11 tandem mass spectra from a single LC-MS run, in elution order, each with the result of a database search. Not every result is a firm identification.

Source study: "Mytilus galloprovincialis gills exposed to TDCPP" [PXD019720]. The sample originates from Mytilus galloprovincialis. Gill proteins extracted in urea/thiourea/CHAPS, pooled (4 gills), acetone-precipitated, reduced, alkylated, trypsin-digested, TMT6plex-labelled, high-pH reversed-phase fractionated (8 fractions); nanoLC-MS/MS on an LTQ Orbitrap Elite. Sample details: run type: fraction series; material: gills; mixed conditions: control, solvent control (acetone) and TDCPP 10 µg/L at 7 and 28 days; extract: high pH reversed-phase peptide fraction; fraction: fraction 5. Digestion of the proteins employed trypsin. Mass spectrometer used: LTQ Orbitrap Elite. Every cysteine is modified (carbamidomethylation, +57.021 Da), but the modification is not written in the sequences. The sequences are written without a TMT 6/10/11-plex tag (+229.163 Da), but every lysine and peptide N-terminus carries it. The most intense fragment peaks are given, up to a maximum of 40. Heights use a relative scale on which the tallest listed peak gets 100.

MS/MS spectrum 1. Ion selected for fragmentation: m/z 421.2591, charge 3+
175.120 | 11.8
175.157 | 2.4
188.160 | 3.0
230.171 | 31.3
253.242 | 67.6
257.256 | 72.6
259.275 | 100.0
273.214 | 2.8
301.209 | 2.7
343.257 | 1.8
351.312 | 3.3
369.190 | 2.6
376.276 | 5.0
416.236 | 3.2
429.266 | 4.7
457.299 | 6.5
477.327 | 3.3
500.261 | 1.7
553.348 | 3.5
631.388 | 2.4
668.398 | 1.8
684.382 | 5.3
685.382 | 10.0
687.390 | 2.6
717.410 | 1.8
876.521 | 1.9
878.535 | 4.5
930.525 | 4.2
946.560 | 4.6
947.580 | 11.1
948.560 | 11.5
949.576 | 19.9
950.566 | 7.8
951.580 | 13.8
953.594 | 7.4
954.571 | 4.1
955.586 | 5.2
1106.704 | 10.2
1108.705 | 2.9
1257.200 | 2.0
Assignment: AAGVSKDR
Estimated probability: 90%
Runners-up: none found
Organism: Mytilus galloprovincialis
Ions assigned: 175.120 [y1], 230.171 [intact tag], 273.214 [a1], 301.209 [b1], 429.266 [b3], 631.388 [prec^2+], 717.410 [y4-NH3], 955.586 [b6-NH3]

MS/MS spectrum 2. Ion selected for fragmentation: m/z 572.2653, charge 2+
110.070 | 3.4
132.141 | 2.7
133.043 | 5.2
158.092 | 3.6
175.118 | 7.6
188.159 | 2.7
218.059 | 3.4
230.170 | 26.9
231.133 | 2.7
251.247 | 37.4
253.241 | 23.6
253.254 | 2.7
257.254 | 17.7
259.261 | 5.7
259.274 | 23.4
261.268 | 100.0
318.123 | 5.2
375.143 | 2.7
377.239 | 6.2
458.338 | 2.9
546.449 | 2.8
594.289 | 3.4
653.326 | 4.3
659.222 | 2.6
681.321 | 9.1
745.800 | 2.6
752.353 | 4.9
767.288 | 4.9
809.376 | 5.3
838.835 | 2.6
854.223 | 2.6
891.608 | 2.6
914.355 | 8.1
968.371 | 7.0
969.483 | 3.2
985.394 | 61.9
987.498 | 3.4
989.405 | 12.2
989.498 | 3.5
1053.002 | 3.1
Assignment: FCGSAGCR
Estimated probability: 90%
Runners-up: none found
Ions assigned: 133.043 [immonium C(cam)], 158.092 [y1-NH3], 175.118 [y1], 230.170 [intact tag], 318.123 [y2-NH3], 375.143 [y3-NH3], 377.239 [b1], 594.289 [b3], 653.326 [a4], 681.321 [b4], 752.353 [b5], 767.288 [y7], 809.376 [b6]

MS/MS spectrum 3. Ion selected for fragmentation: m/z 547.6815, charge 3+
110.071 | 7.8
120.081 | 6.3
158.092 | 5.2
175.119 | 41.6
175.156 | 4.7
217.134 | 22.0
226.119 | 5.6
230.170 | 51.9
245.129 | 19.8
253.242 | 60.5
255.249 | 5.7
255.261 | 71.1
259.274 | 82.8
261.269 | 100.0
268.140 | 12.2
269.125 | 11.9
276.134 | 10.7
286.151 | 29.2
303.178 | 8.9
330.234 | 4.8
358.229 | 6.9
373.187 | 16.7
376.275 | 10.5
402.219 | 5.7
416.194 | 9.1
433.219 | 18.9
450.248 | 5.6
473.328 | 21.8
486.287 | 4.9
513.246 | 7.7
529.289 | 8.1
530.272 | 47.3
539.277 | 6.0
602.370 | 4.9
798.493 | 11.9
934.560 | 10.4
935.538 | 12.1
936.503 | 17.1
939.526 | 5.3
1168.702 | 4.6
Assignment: QQKPVEPK
Estimated probability: 90%
Runners-up: none found
Ions assigned: 230.170 [intact tag], 330.234 [a1], 358.229 [b1], 376.275 [y1], 473.328 [y2], 486.287 [b2], 602.370 [y3], 798.493 [y5], 1168.702 [b6]

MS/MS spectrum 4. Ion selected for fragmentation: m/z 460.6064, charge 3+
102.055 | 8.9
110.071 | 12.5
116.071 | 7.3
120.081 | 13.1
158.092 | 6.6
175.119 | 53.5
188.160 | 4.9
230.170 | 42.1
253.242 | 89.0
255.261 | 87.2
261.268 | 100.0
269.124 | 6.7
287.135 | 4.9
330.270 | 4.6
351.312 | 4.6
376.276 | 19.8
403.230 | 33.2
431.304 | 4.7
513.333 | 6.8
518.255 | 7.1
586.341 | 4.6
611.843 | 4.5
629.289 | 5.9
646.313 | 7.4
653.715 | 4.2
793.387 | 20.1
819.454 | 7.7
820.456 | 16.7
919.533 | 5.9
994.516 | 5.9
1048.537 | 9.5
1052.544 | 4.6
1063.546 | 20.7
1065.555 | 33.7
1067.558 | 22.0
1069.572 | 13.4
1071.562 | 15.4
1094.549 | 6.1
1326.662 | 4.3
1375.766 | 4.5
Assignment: KFQDVER
Estimated probability: 99%
Runners-up: none found
Organism: Mytilus galloprovincialis
Ions assigned: 102.055 [immonium E], 120.081 [immonium F], 158.092 [y1-NH3], 175.119 [y1], 230.170 [intact tag], 287.135 [y2-NH3], 403.230 [y3], 518.255 [y4], 629.289 [y5-NH3], 646.313 [y5], 793.387 [y6]

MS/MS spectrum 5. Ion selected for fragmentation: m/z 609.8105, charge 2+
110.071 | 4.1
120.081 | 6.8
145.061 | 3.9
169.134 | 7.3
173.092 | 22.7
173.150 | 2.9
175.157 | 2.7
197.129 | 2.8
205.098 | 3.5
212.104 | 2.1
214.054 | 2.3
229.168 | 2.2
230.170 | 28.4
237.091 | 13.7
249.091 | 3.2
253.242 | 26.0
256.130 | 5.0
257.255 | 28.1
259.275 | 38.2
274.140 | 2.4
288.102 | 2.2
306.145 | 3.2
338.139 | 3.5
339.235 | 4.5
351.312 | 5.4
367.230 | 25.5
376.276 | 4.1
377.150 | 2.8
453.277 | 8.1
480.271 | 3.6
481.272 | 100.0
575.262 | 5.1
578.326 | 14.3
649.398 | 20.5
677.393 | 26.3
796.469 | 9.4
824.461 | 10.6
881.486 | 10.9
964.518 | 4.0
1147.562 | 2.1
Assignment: HNPVFGTM[Oxidation]A
Estimated probability: 99%
Runners-up: none found
Ions assigned: 110.071 [immonium H], 120.081 [immonium F], 169.134 [internal-PV-CO], 173.092 [y2-CH4SO], 197.129 [internal-PV], 205.098 [internal-FG], 212.104 [internal-NP], 230.170 [intact tag], 237.091 [y2], 249.091 [internal-TM[Oxidation]], 274.140 [y3-CH4SO], 306.145 [internal-FGT], 338.139 [y3], 339.235 [a1], 367.230 [b1], 377.150 [y4-H2O], 453.277 [a2], 481.272 [b2], 578.326 [b3], 649.398 [a4], 677.393 [b4], 796.469 [a5], 824.461 [b5], 881.486 [b6], 964.518 [b7-H2O]

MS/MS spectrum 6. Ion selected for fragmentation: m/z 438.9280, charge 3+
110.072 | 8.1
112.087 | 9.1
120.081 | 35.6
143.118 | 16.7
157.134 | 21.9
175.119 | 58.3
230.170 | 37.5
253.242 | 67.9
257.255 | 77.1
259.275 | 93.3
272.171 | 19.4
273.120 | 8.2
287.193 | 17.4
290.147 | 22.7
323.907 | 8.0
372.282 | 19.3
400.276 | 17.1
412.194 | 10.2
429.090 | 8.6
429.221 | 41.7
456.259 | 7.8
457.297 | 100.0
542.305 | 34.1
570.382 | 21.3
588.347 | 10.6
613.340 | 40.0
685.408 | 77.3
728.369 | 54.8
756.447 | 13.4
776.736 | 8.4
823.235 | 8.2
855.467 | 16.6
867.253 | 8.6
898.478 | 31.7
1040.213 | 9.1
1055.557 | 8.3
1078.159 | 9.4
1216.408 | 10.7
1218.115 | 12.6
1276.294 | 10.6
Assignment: GLGLDAIRDR
Estimated probability: 99%
Runners-up: none found
Organism: Mytilus galloprovincialis
Ions assigned: 112.087 [immonium R-NH3], 175.119 [y1], 230.170 [intact tag], 273.120 [y2-NH3], 287.193 [b1], 290.147 [y2], 372.282 [a2], 400.276 [b2], 429.221 [y3-NH3], 456.259 [internal-DAIR], 457.297 [b3], 542.305 [y4-NH3], 570.382 [b4], 613.340 [y5-NH3], 685.408 [b5], 728.369 [y6-NH3], 756.447 [b6], 898.478 [y8-NH3]

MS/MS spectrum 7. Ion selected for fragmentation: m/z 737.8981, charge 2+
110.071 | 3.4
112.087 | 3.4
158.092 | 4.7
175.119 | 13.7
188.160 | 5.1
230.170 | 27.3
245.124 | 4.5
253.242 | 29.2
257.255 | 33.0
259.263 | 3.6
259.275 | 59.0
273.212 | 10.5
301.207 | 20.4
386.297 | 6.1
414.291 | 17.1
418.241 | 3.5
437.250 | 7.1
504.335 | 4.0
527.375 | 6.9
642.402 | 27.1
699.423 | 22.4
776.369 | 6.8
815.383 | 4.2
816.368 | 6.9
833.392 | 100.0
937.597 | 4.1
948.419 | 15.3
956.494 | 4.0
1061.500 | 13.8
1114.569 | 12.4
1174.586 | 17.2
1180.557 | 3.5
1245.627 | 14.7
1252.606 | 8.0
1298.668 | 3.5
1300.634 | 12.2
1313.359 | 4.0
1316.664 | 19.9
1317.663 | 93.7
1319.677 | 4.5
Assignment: ALIDGPCTGVSR
Estimated probability: 99%
Runners-up: none found
Organism: Mytilus galloprovincialis
Ions assigned: 112.087 [immonium R-NH3], 158.092 [y1-NH3], 175.119 [y1], 230.170 [intact tag], 245.124 [y2-NH3], 273.212 [a1], 301.207 [b1], 386.297 [a2], 414.291 [b2], 418.241 [y4], 527.375 [b3], 642.402 [b4], 699.423 [b5], 776.369 [y7], 815.383 [y8-H2O], 816.368 [y8-NH3], 833.392 [y8], 948.419 [y9], 1061.500 [y10], 1114.569 [b9], 1174.586 [y11]

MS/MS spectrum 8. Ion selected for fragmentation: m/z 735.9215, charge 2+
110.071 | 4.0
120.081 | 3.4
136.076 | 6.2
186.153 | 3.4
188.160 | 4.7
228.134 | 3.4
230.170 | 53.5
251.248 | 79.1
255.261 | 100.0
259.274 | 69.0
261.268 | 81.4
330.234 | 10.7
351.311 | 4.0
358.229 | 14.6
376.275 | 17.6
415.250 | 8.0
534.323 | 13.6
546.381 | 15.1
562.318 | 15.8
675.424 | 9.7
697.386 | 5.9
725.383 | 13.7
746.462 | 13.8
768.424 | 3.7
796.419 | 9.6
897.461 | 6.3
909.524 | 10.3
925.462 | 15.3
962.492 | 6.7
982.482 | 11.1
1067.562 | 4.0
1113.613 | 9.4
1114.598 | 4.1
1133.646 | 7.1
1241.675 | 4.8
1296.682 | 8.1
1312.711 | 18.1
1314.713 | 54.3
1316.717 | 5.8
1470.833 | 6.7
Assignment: QGFYAEGLK
Estimated probability: 99%
Runners-up: none found
Organism: Mytilus galloprovincialis
Ions assigned: 120.081 [immonium F], 136.076 [immonium Y], 230.170 [intact tag], 330.234 [a1], 358.229 [b1], 376.275 [y1], 415.250 [b2], 534.323 [a3], 546.381 [y3], 562.318 [b3], 675.424 [y4], 697.386 [a4], 725.383 [b4], 746.462 [y5], 768.424 [a5], 796.419 [b5], 897.461 [a6], 909.524 [y6], 925.462 [b6], 982.482 [b7], 1113.613 [y8], 1470.833 [prec]

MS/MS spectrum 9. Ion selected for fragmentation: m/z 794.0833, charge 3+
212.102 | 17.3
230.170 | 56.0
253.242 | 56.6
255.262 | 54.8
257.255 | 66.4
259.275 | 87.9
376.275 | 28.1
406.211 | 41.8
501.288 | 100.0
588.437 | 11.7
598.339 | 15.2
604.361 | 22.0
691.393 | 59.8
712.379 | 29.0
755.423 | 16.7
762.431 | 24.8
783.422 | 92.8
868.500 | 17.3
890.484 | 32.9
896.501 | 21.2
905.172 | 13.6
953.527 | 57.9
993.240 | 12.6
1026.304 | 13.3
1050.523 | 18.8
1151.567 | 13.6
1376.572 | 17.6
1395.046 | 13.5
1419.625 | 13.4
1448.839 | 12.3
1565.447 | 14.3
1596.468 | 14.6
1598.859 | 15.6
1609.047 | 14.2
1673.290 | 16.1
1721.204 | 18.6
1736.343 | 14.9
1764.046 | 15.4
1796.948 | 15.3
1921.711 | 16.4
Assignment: GVDPNALGLYTCQASNNK
Estimated probability: 99%
Runners-up: none found
Organism: Mytilus galloprovincialis
Ions assigned: 212.102 [internal-PN], 230.170 [intact tag], 376.275 [y1], 501.288 [b3], 598.339 [b4], 604.361 [y3], 691.393 [y4], 712.379 [b5], 755.423 [a6], 762.431 [y5], 783.422 [b6], 890.484 [y6], 896.501 [b7], 953.527 [b8], 1050.523 [y7], 1151.567 [y8]

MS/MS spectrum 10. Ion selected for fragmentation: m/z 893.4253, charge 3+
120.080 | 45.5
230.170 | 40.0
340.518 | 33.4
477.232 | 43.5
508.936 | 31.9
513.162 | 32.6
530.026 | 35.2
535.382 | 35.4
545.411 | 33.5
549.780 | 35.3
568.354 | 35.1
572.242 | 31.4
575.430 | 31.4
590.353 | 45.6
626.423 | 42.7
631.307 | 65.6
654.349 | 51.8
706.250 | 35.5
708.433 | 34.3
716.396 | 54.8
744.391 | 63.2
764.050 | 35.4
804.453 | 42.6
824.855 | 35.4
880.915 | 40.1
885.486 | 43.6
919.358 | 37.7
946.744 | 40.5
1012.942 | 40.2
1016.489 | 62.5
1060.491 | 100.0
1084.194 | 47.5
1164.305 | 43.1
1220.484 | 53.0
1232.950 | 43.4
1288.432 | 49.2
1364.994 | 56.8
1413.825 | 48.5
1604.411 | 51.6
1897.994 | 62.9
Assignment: SCPGISNDVFEDLM[Oxidation]DVMM[Oxidation]K
Estimated probability: 50%
Runners-up: SCPGISNDVFEDLM[Oxidation]DVM[Oxidation]MK - 35%
Organism: Mytilus galloprovincialis
Ions assigned, assuming the first: 120.080 [immonium F], 230.170 [intact tag], 477.232 [b2], 590.353 [y3-CH4SO], 631.307 [b4], 654.349 [y3], 716.396 [a5], 744.391 [b5], 1060.491 [b8]

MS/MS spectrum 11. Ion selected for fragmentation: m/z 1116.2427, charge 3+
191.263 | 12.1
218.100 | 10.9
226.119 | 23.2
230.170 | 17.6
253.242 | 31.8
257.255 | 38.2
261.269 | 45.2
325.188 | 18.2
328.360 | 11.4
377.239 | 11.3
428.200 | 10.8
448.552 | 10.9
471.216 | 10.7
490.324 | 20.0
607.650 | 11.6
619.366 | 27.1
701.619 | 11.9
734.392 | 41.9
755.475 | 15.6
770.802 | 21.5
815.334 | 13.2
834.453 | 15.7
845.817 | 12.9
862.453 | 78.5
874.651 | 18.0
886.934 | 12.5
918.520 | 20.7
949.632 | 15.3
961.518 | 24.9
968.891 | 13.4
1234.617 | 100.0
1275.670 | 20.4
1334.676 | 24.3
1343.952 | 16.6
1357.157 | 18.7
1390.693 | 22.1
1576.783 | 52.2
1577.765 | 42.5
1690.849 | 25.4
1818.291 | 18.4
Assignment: FLEDQVGTDVPQVIWDELDEQEKR
Estimated probability: 90%
Runners-up: none found
Organism: Mytilus galloprovincialis
Ions assigned: 226.119 [internal-PQ], 230.170 [intact tag], 325.188 [internal-VPQ], 377.239 [b1], 490.324 [b2], 619.366 [b3], 734.392 [b4], 834.453 [a5], 862.453 [b5], 918.520 [y5], 961.518 [b6], 1234.617 [b9], 1275.670 [y8], 1390.693 [y9], 1576.783 [y10]